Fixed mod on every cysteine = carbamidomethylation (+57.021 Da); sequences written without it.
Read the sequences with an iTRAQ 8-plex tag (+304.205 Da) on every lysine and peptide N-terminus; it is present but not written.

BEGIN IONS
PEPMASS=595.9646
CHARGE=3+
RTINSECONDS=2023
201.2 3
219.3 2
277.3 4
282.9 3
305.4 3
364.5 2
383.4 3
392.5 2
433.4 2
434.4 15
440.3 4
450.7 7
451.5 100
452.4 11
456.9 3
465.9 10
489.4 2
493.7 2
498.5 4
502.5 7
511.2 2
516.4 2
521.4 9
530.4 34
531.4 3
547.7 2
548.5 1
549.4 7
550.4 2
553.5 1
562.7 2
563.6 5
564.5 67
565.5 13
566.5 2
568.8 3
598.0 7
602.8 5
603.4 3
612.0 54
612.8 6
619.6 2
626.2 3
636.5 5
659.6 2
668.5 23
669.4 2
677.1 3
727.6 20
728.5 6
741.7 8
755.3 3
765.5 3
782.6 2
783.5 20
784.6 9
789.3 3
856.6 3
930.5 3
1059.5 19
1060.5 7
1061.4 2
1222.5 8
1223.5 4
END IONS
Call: EDSM[Oxidation]M[Oxidation]EYLK
Estimated confidence: high
Not ruled out: none in contention
Chemical formula: C62[13C]14H124N16[15N]2O26S2; Mass error: -3.7 ppm; Backbone bonds with an ion: 8 of 8; Protein match: Radixin (Rdx, Q5PQK5); Residues: 226-234; Measured neutral mass: 1784.872 Da; Residues whose order the peaks leave open: none
What each peak is: y1 (451.5); y2 (564.5); b7(2+) (612.0); b6(2+) (530.4); b8(2+) (668.5); y3 (727.6); b4 (783.5); b6 (1059.5); b1 or y1-NH3 (434.4); y2 iso1 (565.5); y1 iso1 (452.4); b5(2+) (465.9); b4 iso1 (784.6); b6-H2O(2+) or a2 (521.4); b7 (1222.5); b6 iso1 (1060.5); y5(2+) (502.5); b2 (549.4); y3 iso1 (728.5); b7-H2O(2+) (602.8); b3 (636.5); b7 iso1 (1223.5); y4 (856.6); b5-H2O(2+) (456.9); b4-H2O(2+) (383.4); b4-H2O (765.5); b5 (930.5); y2(2+) (282.9); y8(2+) (677.1); y3(2+) (364.5); y1-H2O (433.4); b2 iso1 (550.4)

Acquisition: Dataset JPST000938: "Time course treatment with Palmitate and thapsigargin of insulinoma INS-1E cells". The material is from Rattus rattus. Sample details: material: INS-1E insulinoma cells; strain: INS-1E. For digestion, trypsin was used. Fragmentation: CID; instrument: LTQ Orbitrap Velos. Expect fragment mass errors of up to 0.5 m/z.